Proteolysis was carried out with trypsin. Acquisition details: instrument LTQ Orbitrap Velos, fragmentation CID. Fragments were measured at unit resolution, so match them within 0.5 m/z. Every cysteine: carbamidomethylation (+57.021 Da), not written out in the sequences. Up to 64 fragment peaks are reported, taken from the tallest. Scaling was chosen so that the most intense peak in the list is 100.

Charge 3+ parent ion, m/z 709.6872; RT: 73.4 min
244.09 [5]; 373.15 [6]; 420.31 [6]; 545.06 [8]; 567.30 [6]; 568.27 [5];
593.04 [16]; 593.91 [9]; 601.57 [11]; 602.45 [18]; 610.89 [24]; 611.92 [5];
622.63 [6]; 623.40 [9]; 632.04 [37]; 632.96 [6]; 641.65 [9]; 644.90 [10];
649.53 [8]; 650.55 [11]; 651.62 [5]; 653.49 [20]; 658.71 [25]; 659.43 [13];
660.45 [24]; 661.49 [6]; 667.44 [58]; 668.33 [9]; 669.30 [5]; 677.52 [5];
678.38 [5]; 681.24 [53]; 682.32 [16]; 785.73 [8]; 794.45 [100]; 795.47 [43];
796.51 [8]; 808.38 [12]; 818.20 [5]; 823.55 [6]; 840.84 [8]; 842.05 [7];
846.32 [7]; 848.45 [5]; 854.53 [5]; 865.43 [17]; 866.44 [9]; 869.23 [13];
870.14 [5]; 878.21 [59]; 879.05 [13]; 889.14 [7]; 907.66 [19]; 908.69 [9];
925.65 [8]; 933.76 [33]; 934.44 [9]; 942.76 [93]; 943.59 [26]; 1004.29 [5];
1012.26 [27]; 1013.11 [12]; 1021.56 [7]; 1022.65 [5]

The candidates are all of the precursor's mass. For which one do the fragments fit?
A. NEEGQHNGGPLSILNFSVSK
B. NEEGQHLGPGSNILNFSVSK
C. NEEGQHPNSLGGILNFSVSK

B.

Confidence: 99%
Marked peaks:
244.09 b2
373.15 b3
420.31 y4
567.30 y5
610.89 b12 2+
632.04 y12 2+
660.45 y13 2+
667.44 b13 2+
681.24 y6
682.32 y6 13C
794.45 y7
795.47 y7 13C
808.38 b7
848.45 b8-NH3
854.53 b16 2+
865.43 b8
866.44 b8 13C
878.21 y17 2+
907.66 y8
908.69 y8 13C
934.44 a9
942.76 y18 2+
1021.56 y9
1022.65 y9 13C